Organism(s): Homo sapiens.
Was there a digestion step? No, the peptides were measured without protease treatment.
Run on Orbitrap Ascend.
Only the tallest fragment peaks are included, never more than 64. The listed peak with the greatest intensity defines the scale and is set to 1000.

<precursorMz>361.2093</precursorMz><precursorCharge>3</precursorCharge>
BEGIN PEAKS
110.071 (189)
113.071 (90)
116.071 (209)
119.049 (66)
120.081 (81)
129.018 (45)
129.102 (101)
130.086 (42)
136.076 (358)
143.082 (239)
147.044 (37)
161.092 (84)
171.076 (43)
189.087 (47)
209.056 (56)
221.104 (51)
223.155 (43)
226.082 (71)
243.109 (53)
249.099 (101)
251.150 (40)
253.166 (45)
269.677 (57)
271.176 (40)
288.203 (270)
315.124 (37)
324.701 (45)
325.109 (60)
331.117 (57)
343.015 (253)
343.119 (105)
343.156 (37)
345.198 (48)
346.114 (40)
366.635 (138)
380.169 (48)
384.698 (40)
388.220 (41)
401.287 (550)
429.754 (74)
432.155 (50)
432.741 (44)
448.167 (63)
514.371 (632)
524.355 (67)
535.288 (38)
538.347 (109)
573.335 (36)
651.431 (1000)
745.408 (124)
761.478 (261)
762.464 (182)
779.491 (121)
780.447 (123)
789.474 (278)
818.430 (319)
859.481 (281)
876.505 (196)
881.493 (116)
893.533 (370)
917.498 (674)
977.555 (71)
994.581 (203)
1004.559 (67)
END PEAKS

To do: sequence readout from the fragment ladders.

The 3+ precursor at m/z 361.2093 corresponds to a neutral mass of 1080.606 Da.

y ions in order from the C-terminus, measured from water plus a proton (19.018):
y2 288.203: +269.185 = maybe L/I + R; order not shown
y3 401.287: +113.084 = L/I
y4 514.371: +113.084 = L/I
y5 651.431: +137.060 = H
y6 779.491: +128.060 = Q
y7 893.533: +114.042 = N
y8 994.581: +101.048 = T
Interval from the last y ion to the full peptide (MH+): 87.03 = S

Partial sequence: STNQHLL[gap 269.185]. Mass does not tell L from I, so L stands for either.

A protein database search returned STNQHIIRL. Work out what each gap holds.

The gap of 269.185 is RL, calculated 269.185.
Whole peptide: calculated 1080.604 Da, measured 1080.606.

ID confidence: secure, 99%
Peak assignments:
288.203 y2
401.287 y3
514.371 y4
651.431 y5
779.491 y6
893.533 y7
994.581 y8
189.087 b2
271.176 y2-NH3
762.464 y6-NH3
876.505 y7-NH3
977.555 y8-NH3
171.076 b2-H2O
161.092 a2
223.155 internal HI-CO
243.109 internal NQ
251.150 internal HI
380.169 internal NQH
110.071 immonium H